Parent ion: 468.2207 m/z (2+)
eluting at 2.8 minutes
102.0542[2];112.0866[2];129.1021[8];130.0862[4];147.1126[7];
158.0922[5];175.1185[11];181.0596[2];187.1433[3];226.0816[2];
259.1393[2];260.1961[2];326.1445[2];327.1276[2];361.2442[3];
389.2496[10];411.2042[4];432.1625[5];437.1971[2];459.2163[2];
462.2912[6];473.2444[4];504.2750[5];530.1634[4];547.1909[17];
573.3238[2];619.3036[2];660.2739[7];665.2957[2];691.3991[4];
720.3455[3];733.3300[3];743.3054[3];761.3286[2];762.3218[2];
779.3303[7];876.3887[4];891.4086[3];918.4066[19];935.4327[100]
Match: RC[Carbamidomethyl]DDLTR
Match probability: 0.99
Intensity explained: 67%
Bonds covered: 6 of 6
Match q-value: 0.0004
Order taken from the database: none
Assigned peaks:
175.12 → y1
389.25 → y3
504.28 → y4
619.30 → y5
779.33 → y6
432.16 → b3
547.19 → b4
660.27 → b5
761.33 → b6
158.09 → y1-NH3
259.14 → y2-NH3
530.16 → b4-NH3
743.31 → b6-H2O
733.33 → a6
459.22 → prec-H2O++
935.43 → prec
112.09 → imm R-NH3

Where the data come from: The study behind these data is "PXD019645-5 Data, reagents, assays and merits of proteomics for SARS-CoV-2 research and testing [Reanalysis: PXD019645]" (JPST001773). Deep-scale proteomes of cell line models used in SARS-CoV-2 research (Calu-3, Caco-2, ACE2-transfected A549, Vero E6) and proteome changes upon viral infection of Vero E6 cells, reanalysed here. Digestion protease: trypsin. The peptides were measured on Orbitrap Fusion Lumos.